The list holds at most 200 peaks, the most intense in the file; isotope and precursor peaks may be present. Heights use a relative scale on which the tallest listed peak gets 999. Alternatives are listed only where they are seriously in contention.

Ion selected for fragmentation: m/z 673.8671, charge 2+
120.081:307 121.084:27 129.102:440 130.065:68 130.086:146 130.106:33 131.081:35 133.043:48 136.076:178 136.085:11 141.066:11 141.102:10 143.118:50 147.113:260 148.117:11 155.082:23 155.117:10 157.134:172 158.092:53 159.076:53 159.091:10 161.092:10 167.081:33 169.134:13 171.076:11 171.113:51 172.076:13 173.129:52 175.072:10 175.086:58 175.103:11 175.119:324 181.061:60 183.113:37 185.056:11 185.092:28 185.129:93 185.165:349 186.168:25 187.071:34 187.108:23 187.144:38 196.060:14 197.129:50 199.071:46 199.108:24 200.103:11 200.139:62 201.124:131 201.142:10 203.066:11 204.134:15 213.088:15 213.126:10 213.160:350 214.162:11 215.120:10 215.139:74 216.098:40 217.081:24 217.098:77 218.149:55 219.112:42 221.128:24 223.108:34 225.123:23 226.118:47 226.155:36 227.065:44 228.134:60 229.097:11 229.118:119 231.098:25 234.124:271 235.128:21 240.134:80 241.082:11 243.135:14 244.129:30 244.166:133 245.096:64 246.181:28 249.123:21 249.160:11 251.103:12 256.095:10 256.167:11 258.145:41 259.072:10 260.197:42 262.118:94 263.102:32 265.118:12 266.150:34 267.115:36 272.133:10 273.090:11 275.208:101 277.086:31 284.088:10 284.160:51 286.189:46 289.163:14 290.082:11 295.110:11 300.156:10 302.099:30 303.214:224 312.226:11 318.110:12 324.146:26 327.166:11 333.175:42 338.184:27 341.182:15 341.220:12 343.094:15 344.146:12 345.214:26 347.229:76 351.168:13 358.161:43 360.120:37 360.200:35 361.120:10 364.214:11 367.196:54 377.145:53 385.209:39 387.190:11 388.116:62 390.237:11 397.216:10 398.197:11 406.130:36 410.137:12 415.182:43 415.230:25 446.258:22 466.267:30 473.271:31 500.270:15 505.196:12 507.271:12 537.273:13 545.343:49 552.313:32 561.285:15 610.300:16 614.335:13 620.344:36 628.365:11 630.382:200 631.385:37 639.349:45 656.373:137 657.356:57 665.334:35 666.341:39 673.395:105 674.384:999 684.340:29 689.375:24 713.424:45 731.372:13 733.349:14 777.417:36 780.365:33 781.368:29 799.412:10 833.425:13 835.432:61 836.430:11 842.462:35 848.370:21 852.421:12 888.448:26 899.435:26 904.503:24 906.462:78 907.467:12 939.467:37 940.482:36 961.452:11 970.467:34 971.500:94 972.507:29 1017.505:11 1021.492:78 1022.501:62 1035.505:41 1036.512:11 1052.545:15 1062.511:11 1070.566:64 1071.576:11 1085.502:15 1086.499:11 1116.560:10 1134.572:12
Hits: {"VLVEEM(ox)PSVTVK": "99%"}
Monoisotopic mass: 1345.7163 Da | Intensity explained: 27% | Protein's organism: Treponema denticola | Measured neutral mass: 1345.720 Da | Residues whose order the peaks leave open: V1-L2, P7-V9
Labelled peaks: 129.102 [y1-18], 130.086 [y1-17], 130.106 [y1-18 iso1], 147.113 [y1], 148.117 [y1 iso1], 185.165 [a2], 186.168 [a2 iso1], 213.160 [b2], 214.162 [b2 iso1], 246.181 [y2], 266.150 [int. PSV-18], 284.160 [int. PSV], 312.226 [b3], 347.229 [y3], 358.161 [int. VEE], 385.209 [int. PSVT], 388.116 [int. EEM(ox)-18], 406.130 [int. EEM(ox)], 505.196 [int. VEEM(ox)], 630.382 [y6], 631.385 [y6 iso1], 713.424 [y7-64], 777.417 [y7], 842.462 [y8-64], 888.448 [y8-18], 906.462 [y8], 907.467 [y8 iso1], 971.500 [y9-64], 972.507 [y9-64 iso1], 1035.505 [y9], 1036.512 [y9 iso1], 1070.566 [y10-64], 1071.576 [y10-64 iso1], 1116.560 [y10-18], 1134.572 [y10]
Probable co-eluting peptide: NFDASQFM(ox)DKK, 2+, precursor 673.81. Ions: 262.118 [b2], 275.208 [y2], 377.145 [b3], 390.237 [y3], 537.273 [y4], 684.340 [y5], 899.435 [y7], 970.467 [y8]

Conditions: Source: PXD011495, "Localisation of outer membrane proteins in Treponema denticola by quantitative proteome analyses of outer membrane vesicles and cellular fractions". Organism(s): Treponema denticola ATCC 35405. Conditions of this sample: strain: ATCC 35405. The protease here was trypsin. MS/MS acquired on Q Exactive.